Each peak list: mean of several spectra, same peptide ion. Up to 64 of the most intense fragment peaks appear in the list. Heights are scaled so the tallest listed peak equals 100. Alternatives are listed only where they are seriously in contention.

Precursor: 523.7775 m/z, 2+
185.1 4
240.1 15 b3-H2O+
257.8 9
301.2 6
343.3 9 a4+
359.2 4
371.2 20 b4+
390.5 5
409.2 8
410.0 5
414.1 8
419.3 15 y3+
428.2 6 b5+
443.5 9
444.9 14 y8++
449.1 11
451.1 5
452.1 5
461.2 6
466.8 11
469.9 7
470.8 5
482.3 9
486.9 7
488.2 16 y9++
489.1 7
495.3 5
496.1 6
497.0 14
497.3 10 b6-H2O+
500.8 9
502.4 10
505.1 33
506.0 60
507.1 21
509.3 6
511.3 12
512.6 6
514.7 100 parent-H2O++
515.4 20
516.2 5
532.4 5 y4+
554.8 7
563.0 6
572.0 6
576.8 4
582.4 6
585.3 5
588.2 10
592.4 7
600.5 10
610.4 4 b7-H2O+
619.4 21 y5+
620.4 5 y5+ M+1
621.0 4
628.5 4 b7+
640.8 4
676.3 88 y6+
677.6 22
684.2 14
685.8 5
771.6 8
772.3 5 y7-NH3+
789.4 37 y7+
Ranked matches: {"ASVLGSLEDR": "99%"}
Modified residues: none | Molecular formula: C43H75N13O17 | Matched intensity: 45% | Bond coverage: 7 of 9 | Protein: Myosin type-2 heavy chain 2 (myo3, O14157)

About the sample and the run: The sample was sourced from Schizosaccharomyces pombe. Fragmentation mode: CID. The fragment scans are low resolution (about ±0.5 m/z).